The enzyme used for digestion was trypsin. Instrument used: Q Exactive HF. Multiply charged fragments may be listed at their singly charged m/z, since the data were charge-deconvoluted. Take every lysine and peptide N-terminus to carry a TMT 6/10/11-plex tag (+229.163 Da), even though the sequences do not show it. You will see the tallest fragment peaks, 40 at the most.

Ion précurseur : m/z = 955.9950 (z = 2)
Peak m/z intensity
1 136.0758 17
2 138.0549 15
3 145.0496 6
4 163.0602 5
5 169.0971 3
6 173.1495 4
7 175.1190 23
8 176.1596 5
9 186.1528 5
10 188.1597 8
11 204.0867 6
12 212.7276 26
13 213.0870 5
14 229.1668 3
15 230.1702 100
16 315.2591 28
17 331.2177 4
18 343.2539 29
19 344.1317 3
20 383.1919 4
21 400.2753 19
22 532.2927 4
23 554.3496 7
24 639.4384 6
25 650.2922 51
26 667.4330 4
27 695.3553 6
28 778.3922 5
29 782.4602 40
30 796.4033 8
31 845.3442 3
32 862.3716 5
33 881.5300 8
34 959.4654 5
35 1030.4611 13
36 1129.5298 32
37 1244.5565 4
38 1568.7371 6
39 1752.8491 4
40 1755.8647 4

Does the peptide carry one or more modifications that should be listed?
Nope.

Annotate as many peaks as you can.
175.1190 y1 +R, 650.2922 y6, 862.3716 y8 +PD, 1030.4611 y10 +PA, 1129.5298 y11 +V, 1244.5565 y12 +D, 1568.7371 y16, 343.2539 b1 +I, 400.2753 b2 +G, 554.3496 b4 +PG, 667.4330 b5 +I, 782.4602 b6 +D, 881.5300 b7 +V, 845.3442 y8-NH3, 315.2591 a1, 639.4384 a5, 169.0971 int. PA, 213.0870 int. PD, 383.1919 int. PGID, 230.1702 intact tag

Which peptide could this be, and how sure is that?
1. IGPGIDVPAPDMGTGER	99%

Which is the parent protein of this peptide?
glutamate dehydrogenase [NAD(P)(+)] (A0A289YHG5), residues 204 to 220.